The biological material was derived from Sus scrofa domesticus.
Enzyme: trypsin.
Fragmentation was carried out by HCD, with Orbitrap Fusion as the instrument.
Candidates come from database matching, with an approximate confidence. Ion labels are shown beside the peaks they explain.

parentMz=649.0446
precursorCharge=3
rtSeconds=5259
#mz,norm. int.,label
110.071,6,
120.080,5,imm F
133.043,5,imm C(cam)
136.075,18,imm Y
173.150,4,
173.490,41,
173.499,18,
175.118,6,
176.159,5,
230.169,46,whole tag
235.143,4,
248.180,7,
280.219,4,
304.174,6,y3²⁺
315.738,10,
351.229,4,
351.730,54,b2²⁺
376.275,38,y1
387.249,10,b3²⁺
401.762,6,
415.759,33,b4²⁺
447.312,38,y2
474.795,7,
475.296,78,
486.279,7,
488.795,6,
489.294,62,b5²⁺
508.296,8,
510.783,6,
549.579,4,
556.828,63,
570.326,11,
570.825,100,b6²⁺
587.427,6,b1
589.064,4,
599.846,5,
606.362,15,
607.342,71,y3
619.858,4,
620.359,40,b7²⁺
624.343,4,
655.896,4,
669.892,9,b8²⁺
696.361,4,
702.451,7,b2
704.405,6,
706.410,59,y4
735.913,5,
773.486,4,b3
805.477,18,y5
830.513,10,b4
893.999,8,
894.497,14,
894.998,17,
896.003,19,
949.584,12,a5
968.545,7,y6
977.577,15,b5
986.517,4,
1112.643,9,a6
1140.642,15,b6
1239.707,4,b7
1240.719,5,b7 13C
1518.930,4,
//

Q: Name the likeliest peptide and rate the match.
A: (+229.16)-K(+229.16)DAGFYVVC(+57.02)AK(+229.16) 99%

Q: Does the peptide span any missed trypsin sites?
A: n = 1; after K1.

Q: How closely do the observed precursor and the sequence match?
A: Theory gives m/z 649.0443; the error is then +0.4 ppm.

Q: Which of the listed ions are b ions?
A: b1, b2, b3, b4, b5, b6, b7 and b8.